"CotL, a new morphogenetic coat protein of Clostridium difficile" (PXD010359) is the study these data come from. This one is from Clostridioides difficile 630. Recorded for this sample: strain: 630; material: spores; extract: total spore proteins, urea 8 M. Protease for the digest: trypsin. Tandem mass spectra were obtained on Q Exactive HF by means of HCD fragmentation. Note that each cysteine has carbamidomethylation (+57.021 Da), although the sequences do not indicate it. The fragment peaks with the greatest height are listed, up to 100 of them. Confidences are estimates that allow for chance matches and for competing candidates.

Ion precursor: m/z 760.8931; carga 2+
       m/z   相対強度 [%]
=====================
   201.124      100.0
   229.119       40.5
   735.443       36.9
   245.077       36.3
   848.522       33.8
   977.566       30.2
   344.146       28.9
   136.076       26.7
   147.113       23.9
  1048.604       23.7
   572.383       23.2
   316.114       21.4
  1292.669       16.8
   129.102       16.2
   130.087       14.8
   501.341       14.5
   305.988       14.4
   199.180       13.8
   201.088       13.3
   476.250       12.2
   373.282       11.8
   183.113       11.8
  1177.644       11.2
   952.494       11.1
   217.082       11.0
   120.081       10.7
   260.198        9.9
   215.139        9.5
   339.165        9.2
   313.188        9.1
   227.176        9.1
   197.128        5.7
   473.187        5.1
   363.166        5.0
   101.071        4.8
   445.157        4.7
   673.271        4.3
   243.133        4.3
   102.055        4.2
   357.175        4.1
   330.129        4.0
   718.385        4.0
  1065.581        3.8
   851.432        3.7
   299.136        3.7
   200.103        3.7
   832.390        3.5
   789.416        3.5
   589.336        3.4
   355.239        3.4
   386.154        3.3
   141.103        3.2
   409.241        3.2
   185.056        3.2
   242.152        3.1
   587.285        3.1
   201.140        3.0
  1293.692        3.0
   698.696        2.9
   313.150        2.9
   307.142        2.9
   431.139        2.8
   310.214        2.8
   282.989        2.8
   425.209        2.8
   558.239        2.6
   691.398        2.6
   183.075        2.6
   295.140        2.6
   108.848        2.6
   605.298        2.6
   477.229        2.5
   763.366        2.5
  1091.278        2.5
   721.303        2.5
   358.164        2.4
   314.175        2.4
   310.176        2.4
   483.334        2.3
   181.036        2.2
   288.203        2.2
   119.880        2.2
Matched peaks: 147.113 y1 +K, 260.198 y2 +I, 373.282 y3 +L, 501.341 y4 +Q, 572.383 y5 +A, 735.443 y6 +Y, 848.522 y7 +L, 977.566 y8 +E, 1048.604 y9 +A, 1177.644 y10 +E, 1292.669 y11 +D, 229.119 b2 +DL, 344.146 b3 +D, 473.187 b4 +E, 673.271 b6 +AE, 129.102 y1-18, 130.087 y1-17, 201.124 a2, 183.075 int EA-18, 199.180 int LI-28, 200.103 int AQ, 201.088 int EA, 215.139 int EL-28, 217.082 int DE-28, 227.176 int LI, 242.152 int QL, 243.133 int EL, 245.077 int DE, 313.188 int AQL, 316.114 int DEA, 330.129 int EAE, 358.164 int LDE, 363.166 int YAQ, 445.157 int DEAE, 476.250 int LYAQ, 101.071 imm. Q, 102.055 imm. E, 136.076 imm. Y
Candidate sequences:
- DLDEAELYAQLIK (99%)
Formula: C68H109N15O24 | Calculated mass: 1519.7770 Da | Precursor error: -3.5 ppm | Bond coverage: 11 of 12 | Protein match: Intracellular serine protease (isp, Q187W2) | Species: Clostridioides difficile